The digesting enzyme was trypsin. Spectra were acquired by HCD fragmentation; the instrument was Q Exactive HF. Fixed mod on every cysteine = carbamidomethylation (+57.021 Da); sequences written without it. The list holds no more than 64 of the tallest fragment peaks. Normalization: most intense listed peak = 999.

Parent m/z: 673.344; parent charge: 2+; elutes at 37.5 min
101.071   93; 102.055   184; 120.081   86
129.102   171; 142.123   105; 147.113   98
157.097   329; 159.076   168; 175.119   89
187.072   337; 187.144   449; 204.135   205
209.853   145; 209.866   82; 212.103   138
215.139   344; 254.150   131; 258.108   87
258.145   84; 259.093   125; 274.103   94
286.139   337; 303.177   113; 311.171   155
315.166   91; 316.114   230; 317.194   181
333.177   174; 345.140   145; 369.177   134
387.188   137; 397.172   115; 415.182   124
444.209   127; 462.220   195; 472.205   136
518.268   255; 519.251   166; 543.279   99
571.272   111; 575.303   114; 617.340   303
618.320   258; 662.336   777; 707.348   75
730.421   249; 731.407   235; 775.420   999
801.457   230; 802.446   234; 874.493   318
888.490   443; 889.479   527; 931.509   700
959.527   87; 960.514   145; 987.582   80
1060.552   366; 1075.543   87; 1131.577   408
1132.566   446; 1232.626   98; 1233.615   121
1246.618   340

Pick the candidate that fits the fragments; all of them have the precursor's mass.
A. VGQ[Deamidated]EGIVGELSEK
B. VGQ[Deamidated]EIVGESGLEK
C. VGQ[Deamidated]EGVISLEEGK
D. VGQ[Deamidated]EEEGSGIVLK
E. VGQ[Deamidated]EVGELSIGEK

Select C (VGQ[Deamidated]EGVISLEEGK).

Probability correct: 99%
Ion assignments: imm E at 102.055, a2 at 129.102, y1 at 147.113, b2 at 157.097, int. GQ[Deamidated]-28 at 159.076, int. GQ[Deamidated] at 187.072, y2 at 204.135, a3 at 258.145, int. Q[Deamidated]E at 259.093, b3 at 286.139, y3-18 at 315.166, int. GQ[Deamidated]E at 316.114, y3 at 333.177, a4 at 387.188, b4-18 at 397.172, b4 at 415.182, y4-18 at 444.209, y4 at 462.220, b5 at 472.205, a6 at 543.279, b6 at 571.272, y5 at 575.303, y6 at 662.336, y7 at 775.420, y8 at 874.493, y9 at 931.509, y10 at 1060.552, y12 at 1246.618